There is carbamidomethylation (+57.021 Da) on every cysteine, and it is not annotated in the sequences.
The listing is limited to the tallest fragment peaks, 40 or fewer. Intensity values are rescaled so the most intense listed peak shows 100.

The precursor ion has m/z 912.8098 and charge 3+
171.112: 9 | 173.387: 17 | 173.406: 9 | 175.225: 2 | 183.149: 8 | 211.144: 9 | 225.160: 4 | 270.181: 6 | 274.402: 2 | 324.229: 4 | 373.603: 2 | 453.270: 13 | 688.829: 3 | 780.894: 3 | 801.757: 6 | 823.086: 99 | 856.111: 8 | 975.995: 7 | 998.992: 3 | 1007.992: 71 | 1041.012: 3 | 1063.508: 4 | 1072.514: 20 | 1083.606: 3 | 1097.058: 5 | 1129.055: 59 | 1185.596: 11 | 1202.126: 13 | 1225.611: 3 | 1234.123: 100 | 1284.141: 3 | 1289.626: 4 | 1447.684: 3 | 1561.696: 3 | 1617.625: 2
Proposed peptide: GLVPILEPEIDIASPDKQAAEDM(+15.99)LR
Conf.: 90%
Modified residues: oxidation on M23
Elemental formula: C119H198N30O41S
Calculated monoisotopic mass: 2735.4051 Da
Precursor error: +0.9 ppm
Bonds covered: 10 of 24
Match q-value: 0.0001
Source protein: fructose-bisphosphate aldolase (fda1, A0A0D8FXD3)
Neutral mass: 2735.408 Da
Peak identities:
b2+	171.112
int(PI-CO)	183.149
int(PI)	211.144
b3+	270.181
int(PIL)	324.229
int(PILE)	453.270
y12++	688.829
y14++	780.894
y22+++	823.086
y23+++	856.111
y18-CH4SO++	975.995
y18-H2O++	998.992
y18++	1007.992
y19-H2O++	1063.508
y19++	1072.514
y20-CH4SO++	1097.058
y20++	1129.055
y21++	1185.596
y22-CH4SO++	1202.126
y22-NH3++	1225.611
y22++	1234.123
y11+	1289.626
y13+	1447.684

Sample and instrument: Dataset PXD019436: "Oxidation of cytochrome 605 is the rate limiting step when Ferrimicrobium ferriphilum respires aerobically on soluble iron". Organism of origin: Ferrimicrobium acidiphilum DSM 19497. The peptides come from proteins digested with trypsin. Data were collected with HCD fragmentation on Orbitrap Fusion.